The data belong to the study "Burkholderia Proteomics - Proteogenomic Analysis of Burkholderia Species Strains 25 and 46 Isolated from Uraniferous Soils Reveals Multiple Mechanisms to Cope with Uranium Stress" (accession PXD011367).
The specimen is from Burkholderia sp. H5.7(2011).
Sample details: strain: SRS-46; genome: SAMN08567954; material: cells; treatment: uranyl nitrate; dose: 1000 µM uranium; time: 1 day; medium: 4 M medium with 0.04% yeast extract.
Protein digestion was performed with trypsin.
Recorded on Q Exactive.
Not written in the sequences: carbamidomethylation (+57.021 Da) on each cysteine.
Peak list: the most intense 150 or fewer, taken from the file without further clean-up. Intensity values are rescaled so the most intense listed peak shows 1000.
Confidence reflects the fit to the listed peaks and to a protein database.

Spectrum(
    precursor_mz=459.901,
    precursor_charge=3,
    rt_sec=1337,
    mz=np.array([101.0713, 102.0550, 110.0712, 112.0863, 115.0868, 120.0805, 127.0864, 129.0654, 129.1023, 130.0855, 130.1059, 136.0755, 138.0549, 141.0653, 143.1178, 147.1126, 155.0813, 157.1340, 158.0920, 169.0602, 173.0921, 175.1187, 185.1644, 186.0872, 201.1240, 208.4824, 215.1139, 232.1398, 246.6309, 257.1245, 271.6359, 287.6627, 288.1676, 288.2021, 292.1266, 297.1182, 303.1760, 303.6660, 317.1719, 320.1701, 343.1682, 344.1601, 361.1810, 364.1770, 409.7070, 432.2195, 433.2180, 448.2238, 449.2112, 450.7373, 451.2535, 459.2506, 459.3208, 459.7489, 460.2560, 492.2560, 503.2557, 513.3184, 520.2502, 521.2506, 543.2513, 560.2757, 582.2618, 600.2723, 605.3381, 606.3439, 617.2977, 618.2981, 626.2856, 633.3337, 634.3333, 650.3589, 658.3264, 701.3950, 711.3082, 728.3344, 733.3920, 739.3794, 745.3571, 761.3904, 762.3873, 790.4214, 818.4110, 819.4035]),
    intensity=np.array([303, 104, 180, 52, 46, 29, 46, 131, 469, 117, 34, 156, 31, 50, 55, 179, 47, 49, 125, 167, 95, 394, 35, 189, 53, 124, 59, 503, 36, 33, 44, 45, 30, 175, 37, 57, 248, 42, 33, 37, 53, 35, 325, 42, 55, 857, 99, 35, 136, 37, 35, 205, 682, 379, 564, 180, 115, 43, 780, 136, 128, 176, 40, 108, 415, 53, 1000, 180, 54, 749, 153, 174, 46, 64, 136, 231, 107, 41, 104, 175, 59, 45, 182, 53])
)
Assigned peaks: imm. Q at 101.0713 | imm. E at 102.0550 | imm. R-NH3 at 112.0863 | imm. Y at 136.0755 | y1-NH3 at 158.0920 | y1 at 175.1187 | int(QG) at 186.0872 | y2-NH3 at 215.1139 | y2 at 232.1398 | int(GQA) at 257.1245 | y5-H2O++ at 271.6359 | b5++ at 317.1719 | b2 at 320.1701 | y3-H2O at 343.1682 | y3 at 361.1810 | y7-H2O++ at 364.1770 | b7++ at 409.7070 | y4 at 432.2195 | b3 at 449.2112 | a4 at 492.2560 | b4 at 520.2502 | b4 M+1 at 521.2506 | y5-NH3 at 543.2513 | y5 at 560.2757 | y6-NH3 at 600.2723 | a5 at 605.3381 | a5 M+1 at 606.3439 | y6 at 617.2977 | y6 M+1 at 618.2981 | b5 at 633.3337 | b5 M+1 at 634.3333 | y7-NH3 at 728.3344 | a6 at 733.3920 | y7 at 745.3571 | b6 at 761.3904 | b6 M+1 at 762.3873 | a7 at 790.4214 | b7 at 818.4110
Candidate peptides: {"YREALQGQAEGR": "near certain"}
Modifications: none; Chemical formula: C57H92N20O20; Calculated mass: 1376.6797 Da; Measured neutral mass: 1376.681 Da; Order not shown by the fragments: Y1-R2